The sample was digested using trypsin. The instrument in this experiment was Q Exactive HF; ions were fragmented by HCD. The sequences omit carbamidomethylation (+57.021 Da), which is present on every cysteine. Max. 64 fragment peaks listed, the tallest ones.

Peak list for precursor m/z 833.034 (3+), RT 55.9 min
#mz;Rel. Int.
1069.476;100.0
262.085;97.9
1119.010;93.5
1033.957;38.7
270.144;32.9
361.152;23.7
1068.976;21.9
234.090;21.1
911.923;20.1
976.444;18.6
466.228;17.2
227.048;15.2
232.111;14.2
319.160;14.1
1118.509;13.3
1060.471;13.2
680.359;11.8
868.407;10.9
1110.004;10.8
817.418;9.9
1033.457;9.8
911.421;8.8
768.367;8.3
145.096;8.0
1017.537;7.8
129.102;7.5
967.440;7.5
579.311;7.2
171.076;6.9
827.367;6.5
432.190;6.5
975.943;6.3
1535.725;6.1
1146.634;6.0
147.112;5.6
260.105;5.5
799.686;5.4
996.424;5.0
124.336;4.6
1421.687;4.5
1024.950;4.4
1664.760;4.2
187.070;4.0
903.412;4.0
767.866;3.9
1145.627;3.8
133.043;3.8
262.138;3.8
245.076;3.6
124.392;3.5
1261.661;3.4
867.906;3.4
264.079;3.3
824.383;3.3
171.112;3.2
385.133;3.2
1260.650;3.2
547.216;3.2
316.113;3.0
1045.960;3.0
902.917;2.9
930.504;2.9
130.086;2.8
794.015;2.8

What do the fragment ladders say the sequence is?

Precursor neutral mass is 2496.080 Da (m/z 833.034, charge state 3+).

y series, C-terminal end first, starting from the mass of water plus a proton (19.018):
y1 147.112: +128.094 = K
y2 262.138: +115.026 = D
y3 319.160: +57.022 = G
y4 466.228: +147.068 = F
y5 579.311: +113.083 = L/I
y6 680.359: +101.048 = T
y7 817.418: +137.059 = H
y8 930.504: +113.086 = L/I
y9 1017.537: +87.033 = S
y10 1145.627: +128.090 = K
y11 1260.650: +115.023 = D
Whole peptide (MH+) minus the last y ion: 1236.44 = a gap (residues unknown)

b series, N-terminal residue first, counted from a proton (1.007):
b2 262.085: +261.078 = possibly C(+57.02) + T, or M(+15.99) + N (order not shown)
b3 361.152: +99.067 = V
b4 432.190: +71.038 = A
b5 547.216: +115.026 = D

Joining the ladders at b 547.216 and y 1260.650: 690.23 = a gap (residues unknown)

The steps fix [gap 261.078]VAD[gap 690.23]DKSLHTLFGDK, where a mass stands for residues that they leave open. L stands for leucine or isoleucine, which have the same mass.

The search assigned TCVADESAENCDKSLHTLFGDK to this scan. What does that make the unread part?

TC(+57.02) accounts for the 261.078 gap (calc. 261.078).
ESAENC(+57.02) accounts for the 690.23 gap (calc. 690.228).
Its calculated mass is 2496.090 Da, and the precursor gives 2496.080.

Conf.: 99%
Peak labels: y_1-18 = 129.10 | y_1-17 = 130.09 | Imm-C(cam) = 133.04 | y_1 = 147.11 | internal VA = 171.11 | internal AD = 187.07 | internal CV-28 = 232.11 | a_2 = 234.09 | internal DE = 245.08 | internal CV = 260.11 | b_2 = 262.09 | y_2 = 262.14 | internal ADE = 316.11 | y_3 = 319.16 | b_3 = 361.15 | b_4 = 432.19 | y_4 = 466.23 | b_5 = 547.22 | y_5 = 579.31 | y_6 = 680.36 | y_13^2+ = 767.87 | y_7 = 817.42 | y_15^2+ = 867.91 | y_16-17^2+ = 902.92 | y_16-17^2+ M+1 = 903.41 | y_16^2+ = 911.42 | y_8 = 930.50 | y_17^2+ = 975.94 | y_9 = 1017.54 | y_18-17^2+ = 1024.95 | y_18^2+ = 1033.46 | y_19-17^2+ = 1060.47 | y_19^2+ = 1068.98 | y_20-17^2+ = 1110.00 | y_20^2+ = 1118.51 | y_10 = 1145.63 | y_11 = 1260.65 | y_11 M+1 = 1261.66